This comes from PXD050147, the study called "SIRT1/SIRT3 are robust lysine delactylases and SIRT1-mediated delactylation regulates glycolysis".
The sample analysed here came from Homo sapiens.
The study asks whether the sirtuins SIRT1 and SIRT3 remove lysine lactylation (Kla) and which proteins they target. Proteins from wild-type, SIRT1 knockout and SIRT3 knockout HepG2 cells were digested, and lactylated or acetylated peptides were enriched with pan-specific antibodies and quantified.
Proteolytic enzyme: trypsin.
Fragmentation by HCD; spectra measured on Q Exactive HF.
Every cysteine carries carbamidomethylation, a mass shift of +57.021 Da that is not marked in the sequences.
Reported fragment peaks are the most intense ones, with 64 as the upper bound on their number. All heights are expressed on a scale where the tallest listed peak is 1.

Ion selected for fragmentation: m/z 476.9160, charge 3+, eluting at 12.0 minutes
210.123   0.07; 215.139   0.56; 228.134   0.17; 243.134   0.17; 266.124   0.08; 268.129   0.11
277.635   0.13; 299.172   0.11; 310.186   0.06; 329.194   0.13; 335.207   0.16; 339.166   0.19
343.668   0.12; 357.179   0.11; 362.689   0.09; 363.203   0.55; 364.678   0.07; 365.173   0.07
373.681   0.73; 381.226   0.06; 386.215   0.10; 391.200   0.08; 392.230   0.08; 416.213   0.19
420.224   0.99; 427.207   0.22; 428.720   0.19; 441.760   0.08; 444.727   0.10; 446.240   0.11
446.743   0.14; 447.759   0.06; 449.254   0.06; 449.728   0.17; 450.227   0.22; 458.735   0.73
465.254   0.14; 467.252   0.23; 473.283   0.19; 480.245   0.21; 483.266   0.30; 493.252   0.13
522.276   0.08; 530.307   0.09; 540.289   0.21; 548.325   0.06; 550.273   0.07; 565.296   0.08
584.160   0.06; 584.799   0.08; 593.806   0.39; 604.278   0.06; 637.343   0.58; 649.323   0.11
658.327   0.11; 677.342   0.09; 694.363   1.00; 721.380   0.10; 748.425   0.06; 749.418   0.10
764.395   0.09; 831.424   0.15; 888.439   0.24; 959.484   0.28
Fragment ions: y3 (329.194); y4 (386.215); y5 (483.266); y6 (540.289); y7 (637.343); y8 (694.363); y9 (831.424); y9^2 (416.213); y10 (888.439); y10^2 (444.727); y11 (959.484); y11^2 (480.245); y12^2 (565.296); y13^2 (593.806); y14^2 (658.327); b2 (243.134); y8-NH3 (677.342); y8-NH3^2 (339.166); y14-H2O^2 (649.323); a2 (215.139); GK(ac) internal (228.134); AGH internal (266.124); GK(ac)A internal (299.172); EGK(ac) internal (357.179)
Best candidate: LEGK(ac)AGHGPGPGPGR (confidence 99%)
Mods: acetylation on K4 | Precursor mass error: -0.6 ppm | Bond coverage: 12 of 14 | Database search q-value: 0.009 | Protein's organism: Homo sapiens | Precursor neutral mass: 1427.726 Da | Residues the ladder does not order: P13-R15